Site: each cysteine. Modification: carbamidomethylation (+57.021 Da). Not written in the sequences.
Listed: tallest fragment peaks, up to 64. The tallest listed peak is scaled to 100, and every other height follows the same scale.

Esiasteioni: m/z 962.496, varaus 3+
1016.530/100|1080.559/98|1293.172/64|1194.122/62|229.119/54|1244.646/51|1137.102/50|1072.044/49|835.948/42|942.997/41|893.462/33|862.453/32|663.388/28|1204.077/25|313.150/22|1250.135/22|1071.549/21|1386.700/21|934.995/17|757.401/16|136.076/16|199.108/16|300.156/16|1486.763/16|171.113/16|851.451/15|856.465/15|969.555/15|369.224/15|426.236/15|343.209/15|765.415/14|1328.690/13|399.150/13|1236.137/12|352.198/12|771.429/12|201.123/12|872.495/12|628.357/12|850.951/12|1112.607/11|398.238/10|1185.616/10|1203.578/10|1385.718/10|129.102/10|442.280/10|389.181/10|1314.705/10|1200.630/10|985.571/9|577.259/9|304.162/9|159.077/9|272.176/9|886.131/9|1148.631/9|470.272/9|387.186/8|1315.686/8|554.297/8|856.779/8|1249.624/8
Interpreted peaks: 272.176: y2 +PR; 369.224: y3 +P; 470.272: y4 +T; 757.401: y6 +TW; 856.465: y7 +V; 969.555: y8 +L; 663.388: y11^2+ +RTV; 771.429: y13^2+ +TD; 835.948: y14^2+ +E; 893.462: y15^2+ +N(deam); 942.997: y16^2+ +V; 1016.530: y17^2+ +F; 1080.559: y18^2+ +Q; 1137.102: y19^2+ +L; 1194.122: y20^2+ +N; 1244.646: y21^2+ +T; 1293.172: y22^2+ +P; 862.453: y22^3+; 1328.690: y23^2+ +A; 886.131: y23^3+; 229.119: b2 +LD; 300.156: b3 +A; 352.198: y3-17; 1071.549: y18-18^2+; 1072.044: y18-17^2+; 1185.616: y20-17^2+; 1236.137: y21-17^2+; 1249.624: b22-18^2+; 1250.135: b22-17^2+; 201.123: a2; 171.113: int(PT-28); 199.108: int(PT); 313.150: int(PTN); 389.181: int(TWT); 426.236: int(PTNL); 554.297: int(PTNLQ)
Peptide: LDAPTNLQFVN(deam)ETDRTVLVTWTPPR via the M+1 peak [90%]
Mods: deamidation on N11 | Molecular formula: C129H202N34O41 | Intensity explained: 75% | Bonds covered: 18 of 24 | Protein match: Fibronectin (Fn1, P11276) | Residues: 996-1020

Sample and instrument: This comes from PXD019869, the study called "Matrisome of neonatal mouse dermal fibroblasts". Derived from Mus musculus. Conditions of this sample: material: extracellular matrix deposited by neonatal dermal fibroblasts; genotype: wild type; extract: decellularized matrix, urea solubilized, deglycosylated, Lys-C/trypsin digest. The digest was prepared with trypsin. Data were collected on LTQ Orbitrap Velos.